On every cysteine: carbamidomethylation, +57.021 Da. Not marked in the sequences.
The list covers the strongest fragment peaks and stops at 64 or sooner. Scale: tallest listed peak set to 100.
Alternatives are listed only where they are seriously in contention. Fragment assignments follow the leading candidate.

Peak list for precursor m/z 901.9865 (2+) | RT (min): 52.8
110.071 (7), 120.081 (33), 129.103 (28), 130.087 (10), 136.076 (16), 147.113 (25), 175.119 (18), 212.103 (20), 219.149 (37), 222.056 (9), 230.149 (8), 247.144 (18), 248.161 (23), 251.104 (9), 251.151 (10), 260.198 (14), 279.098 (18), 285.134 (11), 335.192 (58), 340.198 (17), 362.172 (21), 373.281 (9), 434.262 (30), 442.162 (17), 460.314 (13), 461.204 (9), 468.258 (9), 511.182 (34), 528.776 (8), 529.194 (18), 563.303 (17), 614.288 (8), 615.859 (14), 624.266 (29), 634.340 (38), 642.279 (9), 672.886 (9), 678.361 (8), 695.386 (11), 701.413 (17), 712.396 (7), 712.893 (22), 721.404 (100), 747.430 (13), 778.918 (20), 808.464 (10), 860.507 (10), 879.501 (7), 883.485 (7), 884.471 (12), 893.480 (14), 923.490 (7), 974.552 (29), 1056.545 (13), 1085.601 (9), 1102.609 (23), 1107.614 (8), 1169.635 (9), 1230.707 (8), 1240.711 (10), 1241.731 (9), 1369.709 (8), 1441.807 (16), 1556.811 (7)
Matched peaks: y(1) +K = 147.113 | y(2) +T = 248.161 | y(3) +S = 335.192 | y(4) +V = 434.262 | y(5) +E = 563.303 | y(6) +A = 634.340 | y(7) +I = 747.430 | y(8) +L = 860.507 | y(9) +N = 974.552 | y(10) +Q = 1102.609 | y(11) +K = 1230.707 | y(11) 2+ = 615.859 | y(12) 2+ +N = 672.886 | y(13) +P = 1441.807 | y(13) 2+ = 721.404 | y(14) +D = 1556.811 | y(14) 2+ = 778.918 | b(2) +FV = 247.144 | b(3) +D = 362.172 | b(9) = 1056.545 | b(9) 2+ = 528.776 | b(10) +I = 1169.635 | b(12) +AE = 1369.709 | y(1)-H2O = 129.103 | y(1)-NH3 = 130.087 | y(2)-H2O = 230.149 | y(13)-H2O 2+ = 712.396 | y(13)-NH3 2+ = 712.893 | a(2) = 219.149 | precursor-NH3 2+ = 893.480 | int PN = 212.103 | int PNK = 340.198 | int PNKQ = 468.258 | int PNKQNL = 695.386 | immonium F = 120.081
Match: FVDPNKQNLIAEVSTK - near certain
PTMs: none
Formula: C80H131N21O26
Precursor mass error: +0.6 ppm
Bonds covered: 14 of 15
Protein match: Carbamoyl-phosphate synthase [ammonia], mitochondrial (CPS1, P31327)
Residues: 192-207
Order not shown by the fragments: F1-V2

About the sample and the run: The sample was taken from Homo sapiens. Sample conditions: material: liver tissue; method: LC-MS/MS, Q Exactive HF. These are HCD spectra.